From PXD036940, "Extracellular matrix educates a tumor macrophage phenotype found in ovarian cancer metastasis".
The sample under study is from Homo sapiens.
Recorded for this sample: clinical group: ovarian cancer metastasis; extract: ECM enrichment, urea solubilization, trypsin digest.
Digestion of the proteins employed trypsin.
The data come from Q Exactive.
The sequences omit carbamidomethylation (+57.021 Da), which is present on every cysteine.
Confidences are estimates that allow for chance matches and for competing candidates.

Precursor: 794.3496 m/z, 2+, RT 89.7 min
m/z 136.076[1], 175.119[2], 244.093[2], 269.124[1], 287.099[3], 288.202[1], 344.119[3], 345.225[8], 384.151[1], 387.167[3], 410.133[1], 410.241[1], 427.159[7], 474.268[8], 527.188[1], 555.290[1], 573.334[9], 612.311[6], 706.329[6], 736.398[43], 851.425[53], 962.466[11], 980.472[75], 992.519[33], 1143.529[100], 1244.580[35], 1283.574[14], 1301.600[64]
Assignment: (+43.01)-DQGTYEDYVEGLR (confidence 85%)
Modifications: carbamylation on the N-terminus; Molecular formula: C67H98N18O27; Precursor error: -0.1 ppm; Cleavages seen: 11 of 12; Precursor neutral mass: 1586.685 Da; Order not fixed by the main ion series: D1-Q2
Matched peaks: 1143.529 is y(9) | 980.472 is y(8) | 1301.600 is y(11) | 851.425 is y(7) | 736.398 is y(6) | 1244.580 is y(10) | 1283.574 is y(11)-H2O | 962.466 is y(8)-H2O | 573.334 is y(5) | 474.268 is y(4) | 345.225 is y(3) | 427.159 is b(4)-H2O | 706.329 is y(12)-H2O 2+ | 344.119 is b(3) | 287.099 is b(2) | 175.119 is y(1) | 136.076 is imm. Y | 288.202 is y(2)